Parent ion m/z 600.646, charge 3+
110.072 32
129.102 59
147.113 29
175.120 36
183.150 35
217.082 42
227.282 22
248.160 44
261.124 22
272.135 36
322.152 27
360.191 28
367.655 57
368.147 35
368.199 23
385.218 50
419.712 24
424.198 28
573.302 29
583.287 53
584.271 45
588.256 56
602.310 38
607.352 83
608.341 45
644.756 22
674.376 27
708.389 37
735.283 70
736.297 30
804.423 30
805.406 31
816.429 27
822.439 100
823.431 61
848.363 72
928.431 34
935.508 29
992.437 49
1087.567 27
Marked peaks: 147.113 (y1), 248.160 (y2), 607.352 (y5), 708.389 (y6), 822.439 (y7), 935.508 (y8), 129.102 (y1-H2O), 804.423 (y7-H2O), 805.406 (y7-NH3), 588.256 (b6-NH3), 735.283 (b7-NH3), 367.655 (b7-H2O²⁺), 368.147 (b7-NH3²⁺), 848.363 (b8-NH3), 424.198 (b8-H2O²⁺), 261.124 (int(M(+15.99)L)), 360.191 (int(PYV)), 110.072 (Imm-H)
Interpretation: QGPQHGM(+15.99)LINTPYVTK (very likely, 90%)
Elemental formula: C79H126N22O24S
Bonds covered: 6 of 15
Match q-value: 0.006
Protein: Acetyl-CoA carboxylase 2 (ACACB, O00763)
Taxon: Homo sapiens
Neutral mass: 1798.916 Da

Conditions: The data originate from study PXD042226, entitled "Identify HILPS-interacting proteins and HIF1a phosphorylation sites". Material from Homo sapiens was analysed. Sample details: material: RNA pull-down eluate; treatment: bait: biotinylated antisense HILPS RNA (control). The digestion used trypsin. These are HCD spectra acquired on Q Exactive.